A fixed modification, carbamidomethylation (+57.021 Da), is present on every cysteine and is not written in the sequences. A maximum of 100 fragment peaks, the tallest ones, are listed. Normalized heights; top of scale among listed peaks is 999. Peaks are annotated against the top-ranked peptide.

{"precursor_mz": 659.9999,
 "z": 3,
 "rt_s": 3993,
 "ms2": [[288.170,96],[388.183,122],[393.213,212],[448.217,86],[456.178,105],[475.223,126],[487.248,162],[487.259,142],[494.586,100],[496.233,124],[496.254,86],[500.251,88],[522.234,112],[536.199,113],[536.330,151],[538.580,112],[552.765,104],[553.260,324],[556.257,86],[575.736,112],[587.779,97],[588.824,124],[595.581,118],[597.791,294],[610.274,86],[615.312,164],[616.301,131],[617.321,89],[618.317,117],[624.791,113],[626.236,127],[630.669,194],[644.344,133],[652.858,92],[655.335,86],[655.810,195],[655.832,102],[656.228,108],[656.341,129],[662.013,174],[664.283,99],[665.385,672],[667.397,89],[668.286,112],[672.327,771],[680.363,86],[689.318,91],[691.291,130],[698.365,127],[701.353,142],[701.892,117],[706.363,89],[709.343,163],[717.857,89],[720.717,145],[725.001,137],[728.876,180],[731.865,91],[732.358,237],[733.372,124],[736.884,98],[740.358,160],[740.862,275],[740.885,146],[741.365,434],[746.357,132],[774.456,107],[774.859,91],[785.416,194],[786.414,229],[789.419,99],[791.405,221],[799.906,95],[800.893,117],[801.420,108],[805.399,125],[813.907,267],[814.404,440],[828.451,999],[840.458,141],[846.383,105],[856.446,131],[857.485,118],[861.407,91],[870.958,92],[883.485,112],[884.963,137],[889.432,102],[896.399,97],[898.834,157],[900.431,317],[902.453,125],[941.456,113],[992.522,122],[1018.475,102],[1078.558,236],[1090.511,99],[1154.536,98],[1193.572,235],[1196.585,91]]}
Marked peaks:
388.183  b4
393.213  b9 2+
456.178  int(YYE)
487.248  b5
487.259  y7-H2O 2+
496.254  y7 2+
615.312  b7
665.385  y5
672.327  b8
709.343  y12-NH3 2+
717.857  y12 2+
746.357  y13 2+
785.416  b9
828.451  y6
900.431  b10
1078.558  y8
1193.572  y9
Rank 1: KDSGVGAGIDSYYEYLLK
Posterior probability: 99%
Molecular formula: C90H136N20O30; Calculated monoisotopic mass: 1976.9731 Da; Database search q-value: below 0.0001; Protein: ER degradation-enhancing alpha-mannosidase-like protein 3 (EDEM3, Q9BZQ6); Position in protein: 284-301; Observed mass: 1976.978 Da

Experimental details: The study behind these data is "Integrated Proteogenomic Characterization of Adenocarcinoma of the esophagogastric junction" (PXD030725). The specimen is from Homo sapiens. Experimental condition: material: esophagogastric junction tissue. Digestion of the proteins employed trypsin. Spectra from autoflex.